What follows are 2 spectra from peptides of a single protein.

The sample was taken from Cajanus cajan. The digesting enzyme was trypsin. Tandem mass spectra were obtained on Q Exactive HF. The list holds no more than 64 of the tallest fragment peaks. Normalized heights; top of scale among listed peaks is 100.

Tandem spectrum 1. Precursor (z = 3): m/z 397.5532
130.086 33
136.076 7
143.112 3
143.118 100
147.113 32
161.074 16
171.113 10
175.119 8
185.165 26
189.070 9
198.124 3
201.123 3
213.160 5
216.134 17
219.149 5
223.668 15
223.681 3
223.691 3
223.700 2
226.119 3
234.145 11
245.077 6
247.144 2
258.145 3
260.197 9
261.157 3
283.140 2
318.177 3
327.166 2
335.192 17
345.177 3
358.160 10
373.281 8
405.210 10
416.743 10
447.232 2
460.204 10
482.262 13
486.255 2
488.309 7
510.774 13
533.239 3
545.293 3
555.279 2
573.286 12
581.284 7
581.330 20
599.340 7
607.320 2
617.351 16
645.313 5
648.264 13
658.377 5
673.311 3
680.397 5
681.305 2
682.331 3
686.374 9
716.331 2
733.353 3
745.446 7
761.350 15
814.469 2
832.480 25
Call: GIGMSKEDLIK
Estimated probability: 99%
Peaks accounted for:
130.086 33 y1-NH3+
136.076 7 ?
143.112 3 ?
143.118 100 a2+
147.113 32 y1+
161.074 16 internal-GM-CO
171.113 10 b2+
175.119 8 ?
185.165 26 ?
189.070 9 internal-GM
198.124 3 internal-SK-H2O
201.123 3 ?
213.160 5 ?
216.134 17 internal-SK
219.149 5 ?
223.668 15 ?
223.681 3 ?
223.691 3 ?
223.700 2 ?
226.119 3 ?
234.145 11 ?
245.077 6 internal-ED
247.144 2 ?
258.145 3 internal-KE
260.197 9 y2+
261.157 3 ?
283.140 2 ?
318.177 3 ?
327.166 2 internal-SKE-H2O
335.192 17 ?
345.177 3 internal-SKE
358.160 10 internal-EDL
373.281 8 y3+
405.210 10 ?
416.743 10 y7++
447.232 2 ?
460.204 10 internal-SKED
482.262 13 y8++
486.255 2 internal-KEDL
488.309 7 y4+
510.774 13 y9++
533.239 3 ?
545.293 3 ?
555.279 2 ?
573.286 12 ?
581.284 7 ?
581.330 20 ?
599.340 7 y5-H2O+
607.320 2 ?
617.351 16 y5+
645.313 5 ?
648.264 13 ?
658.377 5 ?
673.311 3 ?
680.397 5 ?
681.305 2 ?
682.331 3 ?
686.374 9 ?
716.331 2 ?
733.353 3 ?
745.446 7 y6+
761.350 15 ?
814.469 2 y7-H2O+
832.480 25 y7+

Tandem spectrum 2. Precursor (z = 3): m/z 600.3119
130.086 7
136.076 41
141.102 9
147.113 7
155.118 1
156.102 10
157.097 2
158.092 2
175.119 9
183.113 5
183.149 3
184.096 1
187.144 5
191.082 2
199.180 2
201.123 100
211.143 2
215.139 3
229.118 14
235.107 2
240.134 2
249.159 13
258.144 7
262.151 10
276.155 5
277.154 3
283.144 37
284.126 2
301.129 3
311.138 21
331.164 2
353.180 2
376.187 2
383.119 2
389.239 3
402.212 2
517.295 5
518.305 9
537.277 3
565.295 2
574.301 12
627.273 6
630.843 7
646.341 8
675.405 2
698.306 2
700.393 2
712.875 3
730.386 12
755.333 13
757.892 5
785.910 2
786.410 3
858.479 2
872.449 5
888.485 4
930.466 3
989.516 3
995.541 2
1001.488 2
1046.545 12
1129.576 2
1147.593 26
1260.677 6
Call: DIFYITGTNKEQLEK
Estimated probability: 99%
Peaks accounted for:
130.086 7 y1-NH3+
136.076 41 immonium Y
141.102 9 ?
147.113 7 y1+
155.118 1 ?
156.102 10 ?
157.097 2 ?
158.092 2 ?
175.119 9 ?
183.113 5 ?
183.149 3 ?
184.096 1 ?
187.144 5 internal-IT-CO
191.082 2 ?
199.180 2 ?
201.123 100 a2+
211.143 2 ?
215.139 3 internal-IT
229.118 14 b2+
235.107 2 ?
240.134 2 ?
249.159 13 internal-YI-CO
258.144 7 y2-H2O+
262.151 10 ?
276.155 5 y2+
277.154 3 internal-YI
283.144 37 internal-FY-CO
284.126 2 ?
301.129 3 ?
311.138 21 internal-FY
331.164 2 ?
353.180 2 ?
376.187 2 b3+
383.119 2 ?
389.239 3 y3+
402.212 2 ?
517.295 5 y4+
518.305 9 ?
537.277 3 ?
565.295 2 y10-H2O++
574.301 12 y10++
627.273 6 ?
630.843 7 y11++
646.341 8 y5+
675.405 2 ?
698.306 2 ?
700.393 2 ?
712.875 3 ?
730.386 12 ?
755.333 13 ?
757.892 5 ?
785.910 2 y13++
786.410 3 y13++ M+1
858.479 2 ?
872.449 5 ?
888.485 4 y7+
930.466 3 ?
989.516 3 y8+
995.541 2 ?
1001.488 2 ?
1046.545 12 y9+
1129.576 2 y10-H2O+
1147.593 26 y10+
1260.677 6 y11+

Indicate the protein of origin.
Endoplasmin homolog (KK1_039948, A0A151R836).

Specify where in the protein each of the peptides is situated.
GIGMSKEDLIK (157-167), DIFYITGTNKEQLEK (564-578).

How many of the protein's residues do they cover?
Coverage 3% (26/809 residues).